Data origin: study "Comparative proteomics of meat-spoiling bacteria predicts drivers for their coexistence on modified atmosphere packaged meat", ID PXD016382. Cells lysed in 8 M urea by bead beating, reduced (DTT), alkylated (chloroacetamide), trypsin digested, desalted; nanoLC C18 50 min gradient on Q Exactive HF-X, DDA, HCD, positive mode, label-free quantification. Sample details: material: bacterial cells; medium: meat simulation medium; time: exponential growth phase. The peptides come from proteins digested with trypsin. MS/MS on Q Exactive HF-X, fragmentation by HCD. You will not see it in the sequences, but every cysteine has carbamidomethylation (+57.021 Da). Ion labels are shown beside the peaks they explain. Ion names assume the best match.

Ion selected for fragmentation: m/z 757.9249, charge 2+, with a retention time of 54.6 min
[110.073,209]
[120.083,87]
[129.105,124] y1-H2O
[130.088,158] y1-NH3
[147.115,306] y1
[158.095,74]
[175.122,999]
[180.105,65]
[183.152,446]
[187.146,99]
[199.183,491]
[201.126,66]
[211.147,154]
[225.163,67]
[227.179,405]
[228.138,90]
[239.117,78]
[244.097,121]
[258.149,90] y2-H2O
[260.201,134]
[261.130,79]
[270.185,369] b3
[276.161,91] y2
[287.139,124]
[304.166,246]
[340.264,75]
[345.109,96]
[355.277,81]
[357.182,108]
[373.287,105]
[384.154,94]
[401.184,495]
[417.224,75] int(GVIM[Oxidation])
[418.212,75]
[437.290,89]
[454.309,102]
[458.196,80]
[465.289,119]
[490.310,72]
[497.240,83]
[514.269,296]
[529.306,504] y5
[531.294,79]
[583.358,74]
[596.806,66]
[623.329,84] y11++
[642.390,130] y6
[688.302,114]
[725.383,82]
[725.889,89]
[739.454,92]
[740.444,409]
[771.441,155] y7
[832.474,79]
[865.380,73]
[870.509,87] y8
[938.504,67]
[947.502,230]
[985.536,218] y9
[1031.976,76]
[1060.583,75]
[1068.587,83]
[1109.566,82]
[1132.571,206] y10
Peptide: LGVIM[Oxidation]DVELPGVEK
Confidence: confident, 99%
Molecular formula: C67H115N15O22S
Calculated monoisotopic mass: 1513.8062 Da
Precursor mass error: +19.2 ppm
Share of listed intensity explained: 25%
Bonds covered: 9 of 13
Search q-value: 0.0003
Measured neutral mass: 1513.835 Da
Residues the ladder does not order: L1-V3, P10-V12